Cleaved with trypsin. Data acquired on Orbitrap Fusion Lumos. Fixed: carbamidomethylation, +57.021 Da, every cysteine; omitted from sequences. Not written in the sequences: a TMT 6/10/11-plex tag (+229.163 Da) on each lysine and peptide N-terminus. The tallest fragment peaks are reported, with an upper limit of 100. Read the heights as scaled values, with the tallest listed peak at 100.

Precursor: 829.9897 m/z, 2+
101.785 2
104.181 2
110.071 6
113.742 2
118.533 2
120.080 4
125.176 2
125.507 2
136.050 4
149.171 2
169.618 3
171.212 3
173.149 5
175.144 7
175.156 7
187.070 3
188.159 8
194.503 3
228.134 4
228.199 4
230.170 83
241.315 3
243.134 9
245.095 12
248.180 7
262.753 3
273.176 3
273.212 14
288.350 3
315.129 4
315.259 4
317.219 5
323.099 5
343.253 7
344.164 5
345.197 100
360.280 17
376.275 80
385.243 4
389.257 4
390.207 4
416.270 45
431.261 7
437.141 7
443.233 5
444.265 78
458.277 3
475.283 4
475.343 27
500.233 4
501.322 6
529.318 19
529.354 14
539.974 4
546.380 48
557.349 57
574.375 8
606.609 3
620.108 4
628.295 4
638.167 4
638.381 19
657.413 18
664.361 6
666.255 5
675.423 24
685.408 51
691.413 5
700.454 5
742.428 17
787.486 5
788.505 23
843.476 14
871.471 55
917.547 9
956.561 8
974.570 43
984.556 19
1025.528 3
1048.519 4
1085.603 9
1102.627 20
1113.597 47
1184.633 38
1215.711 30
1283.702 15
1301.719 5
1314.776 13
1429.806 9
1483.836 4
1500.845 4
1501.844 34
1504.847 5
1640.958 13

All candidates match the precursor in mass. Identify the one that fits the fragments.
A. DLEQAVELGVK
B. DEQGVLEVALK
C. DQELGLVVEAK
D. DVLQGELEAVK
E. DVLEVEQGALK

Answer: D

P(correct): 99%
Identified fragments:
y1 376.275
y2 475.343
y3 546.380
y4 675.423
y5 788.505
y6 917.547
y7 974.570
y8 1102.627
y9 1215.711
y10 1314.776
b1 345.197
b2 444.265
b3 557.349
b4 685.408
b5 742.428
b6 871.471
b7 984.556
b8 1113.597
b9 1184.633
b10 1283.702
y4-H2O 657.413
y7-H2O 956.561
y8-NH3 1085.603
a2 416.270
a3 529.354
a6 843.476
internal GE 187.070
internal EL 243.134
internal QGE 315.129
intact tag 230.170